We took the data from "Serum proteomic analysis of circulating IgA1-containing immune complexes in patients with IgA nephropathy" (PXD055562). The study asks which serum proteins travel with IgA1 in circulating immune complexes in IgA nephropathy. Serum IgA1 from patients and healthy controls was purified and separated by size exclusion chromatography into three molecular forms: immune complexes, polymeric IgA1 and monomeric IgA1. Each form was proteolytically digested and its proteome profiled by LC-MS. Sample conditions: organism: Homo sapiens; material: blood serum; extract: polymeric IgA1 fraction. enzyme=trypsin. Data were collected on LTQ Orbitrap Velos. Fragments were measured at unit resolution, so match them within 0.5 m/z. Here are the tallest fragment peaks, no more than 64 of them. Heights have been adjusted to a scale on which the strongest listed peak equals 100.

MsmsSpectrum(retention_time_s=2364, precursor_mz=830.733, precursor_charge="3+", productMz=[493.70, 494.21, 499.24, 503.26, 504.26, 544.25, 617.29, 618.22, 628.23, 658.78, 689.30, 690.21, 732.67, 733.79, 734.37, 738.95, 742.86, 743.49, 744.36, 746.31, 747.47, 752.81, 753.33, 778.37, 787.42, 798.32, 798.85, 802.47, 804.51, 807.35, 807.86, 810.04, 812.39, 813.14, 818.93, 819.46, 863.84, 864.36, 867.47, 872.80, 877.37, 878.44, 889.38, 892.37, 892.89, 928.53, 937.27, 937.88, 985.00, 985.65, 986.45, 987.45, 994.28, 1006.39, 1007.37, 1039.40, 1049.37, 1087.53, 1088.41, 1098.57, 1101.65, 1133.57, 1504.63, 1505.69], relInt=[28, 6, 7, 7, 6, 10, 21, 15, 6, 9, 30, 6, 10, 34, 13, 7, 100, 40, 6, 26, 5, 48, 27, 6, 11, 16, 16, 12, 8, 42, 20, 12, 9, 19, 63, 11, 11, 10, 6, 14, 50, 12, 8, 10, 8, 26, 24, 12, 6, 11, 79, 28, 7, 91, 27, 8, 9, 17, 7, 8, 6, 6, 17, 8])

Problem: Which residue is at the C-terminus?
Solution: R, arginine.

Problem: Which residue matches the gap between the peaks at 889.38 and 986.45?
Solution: The spacing comes out at 97.07. That corresponds to proline (P), residue mass 97.05.

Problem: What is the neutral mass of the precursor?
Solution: 2489.177 Da, which is the difference m/z − 1.00728 multiplied by 3.

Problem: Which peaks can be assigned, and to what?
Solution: 503.26 is y4+, 618.22 is y5+, 689.30 is y6+, 802.47 is y7+, 889.38 is y8+, 986.45 is y9+, 493.70 is y9++, 1087.53 is y10+, 544.25 is y10++, 658.78 is y12++, 742.86 is y14++, 807.35 is y15++, 872.80 is y16++, 937.88 is y17++, 617.29 is b5+, 746.31 is b6+, 877.37 is b7+, 1006.39 is b8+, 1504.63 is b13+, 752.81 is b13++, 1101.65 is b20++, 733.79 is y14-H2O++, 798.32 is y15-H2O++, 863.84 is y16-H2O++, 985.00 is y18-H2O++, 1098.57 is y20-H2O++, 892.37 is b16-H2O++, 985.65 is b18-H2O++ or y18-NH3++, 690.21 is y6+ isotope, 747.47 is b6+ isotope, 878.44 is b7+ isotope, 987.45 is y9+ isotope, 1007.37 is b8+ isotope, 1088.41 is y10+ isotope, 1505.69 is b13+ isotope

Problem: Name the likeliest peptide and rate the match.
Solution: FEVQLEMEPATQTPSIADDVNR
How sure: 99%